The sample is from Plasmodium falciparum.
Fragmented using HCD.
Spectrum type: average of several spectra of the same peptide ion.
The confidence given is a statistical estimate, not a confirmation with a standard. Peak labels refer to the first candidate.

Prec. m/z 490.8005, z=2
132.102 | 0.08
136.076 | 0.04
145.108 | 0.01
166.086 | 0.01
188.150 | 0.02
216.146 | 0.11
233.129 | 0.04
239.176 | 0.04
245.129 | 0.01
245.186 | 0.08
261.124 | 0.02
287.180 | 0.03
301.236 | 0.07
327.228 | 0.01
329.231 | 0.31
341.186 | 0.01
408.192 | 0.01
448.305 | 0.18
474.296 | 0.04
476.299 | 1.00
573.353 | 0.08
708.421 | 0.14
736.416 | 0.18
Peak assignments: 132.102 -> y1 +L, 245.186 -> y2 +I, 216.146 -> b1 +[iTRAQ4plex]-A, 329.231 -> b2 +I, 476.299 -> b3 +F, 573.353 -> b4 +P, 736.416 -> b5 +Y, 188.150 -> a1, 301.236 -> a2, 448.305 -> a3, 708.421 -> a5, 233.129 -> int. PY-CO, 245.129 -> int. FP, 261.124 -> int. PY, 408.192 -> int. FPY, 136.076 -> immonium Y, 145.108 -> intact tag
Peptide: [iTRAQ4plex]-AIFPYIL
Conf.: 99%
Other candidates: none
Modified residues: an iTRAQ 4-plex tag on the N-terminus; Chemical formula: C48[13C]3H77N8[15N]O10; Matched intensity: 94%; Bonds covered: 6 of 6